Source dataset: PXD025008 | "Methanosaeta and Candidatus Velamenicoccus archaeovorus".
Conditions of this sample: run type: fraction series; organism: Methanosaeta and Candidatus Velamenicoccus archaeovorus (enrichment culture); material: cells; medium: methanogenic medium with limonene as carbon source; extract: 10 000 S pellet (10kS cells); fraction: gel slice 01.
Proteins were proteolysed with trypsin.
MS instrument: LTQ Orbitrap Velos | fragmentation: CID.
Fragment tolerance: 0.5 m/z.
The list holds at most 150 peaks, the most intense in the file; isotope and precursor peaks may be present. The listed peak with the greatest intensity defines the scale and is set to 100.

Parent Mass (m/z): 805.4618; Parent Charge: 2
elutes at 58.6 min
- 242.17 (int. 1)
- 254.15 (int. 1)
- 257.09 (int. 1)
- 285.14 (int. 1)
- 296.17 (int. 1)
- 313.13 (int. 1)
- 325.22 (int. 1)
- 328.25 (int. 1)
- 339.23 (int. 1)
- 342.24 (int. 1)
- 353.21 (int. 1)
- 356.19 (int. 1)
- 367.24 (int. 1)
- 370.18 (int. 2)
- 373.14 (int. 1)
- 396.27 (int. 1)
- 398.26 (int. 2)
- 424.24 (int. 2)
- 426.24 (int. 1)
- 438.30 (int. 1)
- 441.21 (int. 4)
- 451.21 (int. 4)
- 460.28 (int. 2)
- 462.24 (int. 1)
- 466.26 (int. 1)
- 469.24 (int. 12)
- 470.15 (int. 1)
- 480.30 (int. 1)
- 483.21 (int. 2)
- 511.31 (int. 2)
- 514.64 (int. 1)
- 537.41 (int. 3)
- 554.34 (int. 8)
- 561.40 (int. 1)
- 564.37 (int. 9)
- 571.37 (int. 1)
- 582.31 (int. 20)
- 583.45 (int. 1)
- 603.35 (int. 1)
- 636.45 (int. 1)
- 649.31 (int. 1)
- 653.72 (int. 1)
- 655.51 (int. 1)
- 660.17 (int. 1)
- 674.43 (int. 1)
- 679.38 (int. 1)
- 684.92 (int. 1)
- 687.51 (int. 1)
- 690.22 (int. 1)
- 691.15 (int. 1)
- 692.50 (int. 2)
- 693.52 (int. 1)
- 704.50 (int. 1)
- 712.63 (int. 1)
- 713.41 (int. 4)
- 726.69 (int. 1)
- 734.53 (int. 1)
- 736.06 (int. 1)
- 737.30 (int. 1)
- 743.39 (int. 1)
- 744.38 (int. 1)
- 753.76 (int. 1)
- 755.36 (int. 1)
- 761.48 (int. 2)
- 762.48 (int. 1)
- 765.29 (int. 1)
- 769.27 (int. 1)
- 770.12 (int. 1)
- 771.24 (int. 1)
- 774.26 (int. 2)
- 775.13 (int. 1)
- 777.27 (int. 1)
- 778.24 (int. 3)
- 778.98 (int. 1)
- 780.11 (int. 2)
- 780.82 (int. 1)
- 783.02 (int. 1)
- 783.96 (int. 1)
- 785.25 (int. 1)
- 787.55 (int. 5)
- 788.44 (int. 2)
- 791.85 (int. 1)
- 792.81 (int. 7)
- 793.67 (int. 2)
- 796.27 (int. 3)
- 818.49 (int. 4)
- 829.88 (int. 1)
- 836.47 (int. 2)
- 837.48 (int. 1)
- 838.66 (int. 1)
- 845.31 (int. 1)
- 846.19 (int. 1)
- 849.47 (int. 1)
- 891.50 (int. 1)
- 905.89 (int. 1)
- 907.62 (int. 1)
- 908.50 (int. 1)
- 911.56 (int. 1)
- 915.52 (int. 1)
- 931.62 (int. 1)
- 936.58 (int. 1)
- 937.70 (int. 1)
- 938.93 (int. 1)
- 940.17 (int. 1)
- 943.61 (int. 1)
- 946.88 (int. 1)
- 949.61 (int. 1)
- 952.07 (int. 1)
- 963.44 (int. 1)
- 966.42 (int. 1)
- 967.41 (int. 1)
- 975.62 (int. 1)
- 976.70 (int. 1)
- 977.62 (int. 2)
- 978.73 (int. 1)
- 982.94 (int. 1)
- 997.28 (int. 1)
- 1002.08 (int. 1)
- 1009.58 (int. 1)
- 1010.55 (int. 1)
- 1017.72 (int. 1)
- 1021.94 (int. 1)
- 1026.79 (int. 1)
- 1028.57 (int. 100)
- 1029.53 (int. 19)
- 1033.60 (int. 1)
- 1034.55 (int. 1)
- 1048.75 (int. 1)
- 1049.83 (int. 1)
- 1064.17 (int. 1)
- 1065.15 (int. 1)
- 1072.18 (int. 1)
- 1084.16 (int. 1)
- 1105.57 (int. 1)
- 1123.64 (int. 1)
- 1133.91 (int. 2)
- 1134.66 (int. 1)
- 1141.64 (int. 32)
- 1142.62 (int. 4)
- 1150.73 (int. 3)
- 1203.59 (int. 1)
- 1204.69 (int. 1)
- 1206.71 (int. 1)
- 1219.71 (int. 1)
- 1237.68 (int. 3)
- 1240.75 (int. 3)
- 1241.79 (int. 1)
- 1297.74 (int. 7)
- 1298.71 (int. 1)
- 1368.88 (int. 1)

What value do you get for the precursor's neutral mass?
Neutral mass = 2 × (m/z − 1.00728) = 1608.909 Da.

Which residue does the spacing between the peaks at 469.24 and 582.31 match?
The spacing of 113.07 matches leucine or isoleucine (L/I), whose residue mass is 113.08.

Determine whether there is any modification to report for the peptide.
No, none.

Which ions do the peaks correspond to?
m/z 460.28: y4
m/z 818.49: y8
m/z 1028.57: y10 +PL
m/z 1141.64: y11 +I
m/z 1240.75: y12 +V
m/z 1297.74: y13 +G
m/z 713.41: y15++ +GA
m/z 469.24: b6
m/z 582.31: b7 +I
m/z 1150.73: b13
m/z 1237.68: b14 +S
m/z 451.21: b6-H2O
m/z 564.37: b7-H2O
m/z 441.21: a6
m/z 554.34: a7
m/z 470.15: b6 isotope
m/z 583.45: b7 isotope
m/z 1029.53: y10 isotope
m/z 1142.62: y11 isotope
m/z 1241.79: y12 isotope
m/z 1298.71: y13 isotope

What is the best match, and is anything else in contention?
ALGAGVIPLGSLTSPEK - 0.99

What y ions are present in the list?
y4, y8, y10, y11, y12, y13 and y15.

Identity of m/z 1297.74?
That peak, m/z 1297.74, is y13: the last 13 residues (GVIPLGSLTSPEK), charge 1+.